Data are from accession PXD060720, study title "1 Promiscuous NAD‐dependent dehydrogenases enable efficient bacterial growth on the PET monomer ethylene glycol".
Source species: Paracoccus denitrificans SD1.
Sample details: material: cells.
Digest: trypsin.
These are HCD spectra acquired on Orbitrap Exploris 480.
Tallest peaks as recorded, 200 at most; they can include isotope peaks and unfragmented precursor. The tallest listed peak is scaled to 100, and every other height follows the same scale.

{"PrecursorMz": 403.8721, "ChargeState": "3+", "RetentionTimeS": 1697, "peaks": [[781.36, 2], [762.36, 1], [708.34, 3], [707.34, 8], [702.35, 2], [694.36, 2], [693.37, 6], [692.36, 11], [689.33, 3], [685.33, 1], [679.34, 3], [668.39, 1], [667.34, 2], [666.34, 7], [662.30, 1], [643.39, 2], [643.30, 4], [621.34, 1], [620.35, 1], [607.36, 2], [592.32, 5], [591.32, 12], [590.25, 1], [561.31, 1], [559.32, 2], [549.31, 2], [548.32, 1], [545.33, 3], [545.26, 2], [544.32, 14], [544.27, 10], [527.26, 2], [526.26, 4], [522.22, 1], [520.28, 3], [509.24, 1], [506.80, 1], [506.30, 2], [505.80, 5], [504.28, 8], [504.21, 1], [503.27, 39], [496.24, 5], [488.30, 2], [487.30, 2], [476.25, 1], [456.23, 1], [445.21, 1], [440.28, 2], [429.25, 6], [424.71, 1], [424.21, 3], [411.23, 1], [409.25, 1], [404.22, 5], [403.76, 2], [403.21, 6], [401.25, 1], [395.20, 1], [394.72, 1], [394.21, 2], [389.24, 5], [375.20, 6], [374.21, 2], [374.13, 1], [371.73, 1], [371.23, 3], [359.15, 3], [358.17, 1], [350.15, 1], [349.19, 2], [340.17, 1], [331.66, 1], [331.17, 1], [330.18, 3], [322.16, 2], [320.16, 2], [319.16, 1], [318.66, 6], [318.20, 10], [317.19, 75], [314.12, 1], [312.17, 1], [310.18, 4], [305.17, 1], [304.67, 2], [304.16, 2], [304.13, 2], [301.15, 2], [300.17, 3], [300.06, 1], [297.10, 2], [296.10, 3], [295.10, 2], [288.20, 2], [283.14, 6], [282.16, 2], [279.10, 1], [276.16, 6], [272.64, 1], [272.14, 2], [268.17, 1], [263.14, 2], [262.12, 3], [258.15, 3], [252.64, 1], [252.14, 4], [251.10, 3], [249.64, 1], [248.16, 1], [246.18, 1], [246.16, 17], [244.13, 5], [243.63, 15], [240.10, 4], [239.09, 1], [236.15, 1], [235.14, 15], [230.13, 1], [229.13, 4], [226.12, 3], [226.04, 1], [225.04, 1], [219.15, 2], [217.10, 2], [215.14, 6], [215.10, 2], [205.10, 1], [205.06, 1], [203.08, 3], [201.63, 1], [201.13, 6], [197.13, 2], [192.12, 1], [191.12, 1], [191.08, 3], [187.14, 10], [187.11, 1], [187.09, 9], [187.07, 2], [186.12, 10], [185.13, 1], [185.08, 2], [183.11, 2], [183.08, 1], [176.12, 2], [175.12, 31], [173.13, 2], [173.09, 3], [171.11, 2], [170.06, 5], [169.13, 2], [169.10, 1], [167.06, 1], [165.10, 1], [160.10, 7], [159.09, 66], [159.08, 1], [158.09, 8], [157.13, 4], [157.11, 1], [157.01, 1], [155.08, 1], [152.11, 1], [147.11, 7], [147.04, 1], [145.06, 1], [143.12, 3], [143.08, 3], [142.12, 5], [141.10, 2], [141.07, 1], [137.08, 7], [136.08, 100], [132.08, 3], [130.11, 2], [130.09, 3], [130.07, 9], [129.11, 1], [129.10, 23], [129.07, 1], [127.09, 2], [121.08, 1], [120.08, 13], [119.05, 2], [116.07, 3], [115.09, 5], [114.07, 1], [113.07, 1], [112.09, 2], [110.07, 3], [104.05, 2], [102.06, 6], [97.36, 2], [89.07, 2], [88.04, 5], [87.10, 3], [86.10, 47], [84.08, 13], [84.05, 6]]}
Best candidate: GKGSVDYWAAR
ID confidence: 99%
Runners-up: none in contention
Modifications: none; Formula: C54H80N16O16; Cleavages seen: 8 of 10; Neutral mass: 1208.594 Da
Peaks accounted for: 175.12: y1, 246.16: y2, 317.19: y3, 503.27: y4, 252.14: y4^2+, 666.34: y5, 781.36: y6, 186.12: b2, 330.18: b4, 429.25: b5, 707.34: b7, 157.11: y1-H2O, 158.09: y1-NH3, 229.13: y2-NH3, 300.17: y3-NH3, 243.63: y4-NH3^2+, 169.10: b2-NH3, 226.12: b3-NH3, 113.07: b3-H2O^2+, 312.17: b4-H2O, 411.23: b5-H2O, 526.26: b6-H2O, 689.33: b7-H2O, 401.25: a5, 679.34: a7, 115.09: internal AA-CO, 143.08: internal AA, 145.06: internal GS, 215.10: internal VD, 244.13: internal GSV, 251.10: internal DY-CO, 279.10: internal DY, 322.16: internal YW-CO, 350.15: internal YW, 359.15: internal GSVD, 84.08: imm. K-NH3, 88.04: imm. D, 112.09: imm. R-NH3, 129.11: imm. R, 136.08: imm. Y, 159.09: imm. W, 137.08: imm. Y M+1, 160.10: imm. W M+1, 176.12: y1 M+1, 252.64: y4^2+ M+1, 318.20: y3 M+1, 504.28: y4 M+1, 527.26: b6-H2O M+1, 667.34: y5 M+1, 708.34: b7 M+1
Probable second peptide in the scan: LTAMLEK (2+), giving 147.11: y1, 215.14: b2, 276.16: y2, 389.24: y3, 520.28: y4, 591.32: y5, 692.36: y6